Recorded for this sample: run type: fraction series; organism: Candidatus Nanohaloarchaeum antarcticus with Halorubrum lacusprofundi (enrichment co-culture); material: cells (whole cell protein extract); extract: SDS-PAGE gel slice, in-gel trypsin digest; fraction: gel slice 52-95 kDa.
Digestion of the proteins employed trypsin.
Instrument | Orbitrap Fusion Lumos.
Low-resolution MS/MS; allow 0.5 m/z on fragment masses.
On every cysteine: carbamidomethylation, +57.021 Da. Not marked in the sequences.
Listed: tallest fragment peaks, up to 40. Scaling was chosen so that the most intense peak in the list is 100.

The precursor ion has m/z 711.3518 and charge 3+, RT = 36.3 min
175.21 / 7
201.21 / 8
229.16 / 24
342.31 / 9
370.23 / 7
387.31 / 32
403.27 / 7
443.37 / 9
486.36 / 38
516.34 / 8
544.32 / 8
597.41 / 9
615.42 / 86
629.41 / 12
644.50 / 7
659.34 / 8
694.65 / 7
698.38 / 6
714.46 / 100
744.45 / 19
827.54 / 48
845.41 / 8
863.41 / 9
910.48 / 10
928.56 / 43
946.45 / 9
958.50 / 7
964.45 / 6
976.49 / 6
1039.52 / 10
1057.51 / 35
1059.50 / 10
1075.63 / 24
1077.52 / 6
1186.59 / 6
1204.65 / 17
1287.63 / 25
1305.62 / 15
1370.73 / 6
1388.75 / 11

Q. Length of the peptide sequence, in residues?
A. The peptide is 19 residues long.

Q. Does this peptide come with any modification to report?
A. None to report.

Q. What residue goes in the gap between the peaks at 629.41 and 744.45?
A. The gap amounts to 115.04; the matching residue is aspartate (D) at residue mass 115.03.

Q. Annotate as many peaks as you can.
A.
| m/z | ion |
|---|---|
| 175.21 | y1 |
| 387.31 | y3 |
| 486.36 | y4 |
| 615.42 | y5 |
| 714.46 | y6 |
| 827.54 | y7 |
| 928.56 | y8 |
| 1075.63 | y9 |
| 1388.75 | y12 |
| 845.41 | y15^2 |
| 229.16 | b2 |
| 342.31 | b3 |
| 443.37 | b4 |
| 629.41 | b6 |
| 744.45 | b7 |
| 1057.51 | b10 |
| 1305.62 | b12 |
| 370.23 | y3-NH3 |
| 597.41 | y5-H2O |
| 1370.73 | y12-H2O |
| 910.48 | b9-H2O |
| 1039.52 | b10-H2O |
| 1287.63 | b12-H2O |
| 644.50 | b12-H2O^2 |
| 201.21 | a2 |
| 1204.65 | b11 or y10 |

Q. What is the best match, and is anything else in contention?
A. VEITGEDPSEFTLVEVPDR (secure, 99%)

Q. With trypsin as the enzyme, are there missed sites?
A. No missed cleavages.